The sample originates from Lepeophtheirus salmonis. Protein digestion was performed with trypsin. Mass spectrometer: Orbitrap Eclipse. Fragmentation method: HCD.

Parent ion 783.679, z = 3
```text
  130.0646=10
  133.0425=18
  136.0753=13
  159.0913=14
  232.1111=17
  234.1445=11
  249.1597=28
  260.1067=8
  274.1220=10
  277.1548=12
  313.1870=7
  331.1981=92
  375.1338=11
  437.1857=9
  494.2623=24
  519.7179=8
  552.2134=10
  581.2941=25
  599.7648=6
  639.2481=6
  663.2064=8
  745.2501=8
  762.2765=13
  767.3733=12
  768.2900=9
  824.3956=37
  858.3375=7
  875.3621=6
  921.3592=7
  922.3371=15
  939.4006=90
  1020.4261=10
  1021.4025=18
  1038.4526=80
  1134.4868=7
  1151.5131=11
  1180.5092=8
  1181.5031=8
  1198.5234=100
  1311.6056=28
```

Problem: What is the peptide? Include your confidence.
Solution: YIC[+57.0215]DSEGNVIC[+57.0215]VDGWSYPSK
Confidence: 99%

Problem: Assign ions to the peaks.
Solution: 133.0425 imm C(cam) | 136.0753 imm Y | 159.0913 imm W | 232.1111 C[+57.0215]V-CO internal | 234.1445 y2 | 249.1597 a2 | 260.1067 C[+57.0215]V internal | 274.1220 IC[+57.0215] internal | 277.1548 b2 | 313.1870 y3-H2O | 331.1981 y3 | 375.1338 C[+57.0215]VD internal | 437.1857 b3 | 494.2623 y4 | 552.2134 b4 | 581.2941 y5 | 599.7648 y10^2 | 639.2481 b5 | 767.3733 y6 | 768.2900 b6 | 824.3956 y7 | 1021.4025 b9-NH3 | 1134.4868 b10-NH3 | 1151.5131 b10 | 1180.5092 y10-H2O | 1181.5031 y10-NH3 | 1198.5234 y10 | 1311.6056 y11

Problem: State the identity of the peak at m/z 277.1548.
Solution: The ion at m/z 277.1548 is b2, corresponding to the first 2 residues (YI), charge 1+.

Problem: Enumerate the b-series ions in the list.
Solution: b2, b3, b4, b5, b6 and b10.